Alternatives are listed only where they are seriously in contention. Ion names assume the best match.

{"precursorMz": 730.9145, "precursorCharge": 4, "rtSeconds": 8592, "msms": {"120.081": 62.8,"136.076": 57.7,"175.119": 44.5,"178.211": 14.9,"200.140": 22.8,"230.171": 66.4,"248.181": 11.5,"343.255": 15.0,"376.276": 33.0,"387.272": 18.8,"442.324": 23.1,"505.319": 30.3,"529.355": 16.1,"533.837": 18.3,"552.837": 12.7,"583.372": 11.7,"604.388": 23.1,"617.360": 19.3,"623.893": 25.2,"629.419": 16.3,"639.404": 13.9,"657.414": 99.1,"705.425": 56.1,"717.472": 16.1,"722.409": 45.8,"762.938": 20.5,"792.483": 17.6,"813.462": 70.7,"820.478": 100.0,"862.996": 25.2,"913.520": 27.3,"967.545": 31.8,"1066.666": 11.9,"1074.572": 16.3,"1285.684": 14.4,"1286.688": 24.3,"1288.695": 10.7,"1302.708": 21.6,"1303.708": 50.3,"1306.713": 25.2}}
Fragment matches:
immonium F 120.081
immonium Y 136.076
cleaved tag 230.171
b1 343.255
y1 376.276
b2 442.324
y2 505.319
b3 529.355
y3 604.388
y7(2+) 623.893
a4 629.419
b4-H2O 639.404
b4 657.414
y8(2+) 705.425
y4 717.472
y9(2+) 762.938
a5 792.483
y10(2+) 813.462
b5 820.478
y11(2+) 862.996
y12(2+) 913.520
b6 967.545
First choice: [TMT6plex]-LVSQYFQTVTDYGK[TMT6plex]DLVEK[TMT6plex]
Assignment confidence: 99%
Modified residues: a TMT 6/10/11-plex tag on the N-terminus, a TMT 6/10/11-plex tag on K14 and a TMT 6/10/11-plex tag on K19 | Chemical formula: C126[13C]12H217N26[15N]3O39 | Calculated mass: 2919.6202 Da | Precursor error: +3.0 ppm | Matched intensity: 68% | Bonds covered: 16 of 18 | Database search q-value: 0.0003 | From protein: Apolipoprotein A-II (APOA2, A0ABI7XX38) | Protein's organism: Felis catus | Order not shown by the fragments: G13-D15

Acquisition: The sample is from Felis catus. The study sought serum protein biomarkers for early detection of chronic kidney disease in domestic cats. Serum from cats with chronic kidney disease and healthy control cats was profiled by shotgun proteomics in two independent cohorts. Automated serum protein digestion on a liquid handler; nano RP-LC (C18, 50 cm, 180 min) on Orbitrap Fusion Lumos, positive DDA with HCD; cohort 2 used Vanquish Neo and FAIMS Pro (CV -45/-60/-75 V). Proteins were subjected to digestion with trypsin. Acquired on Orbitrap Fusion Lumos.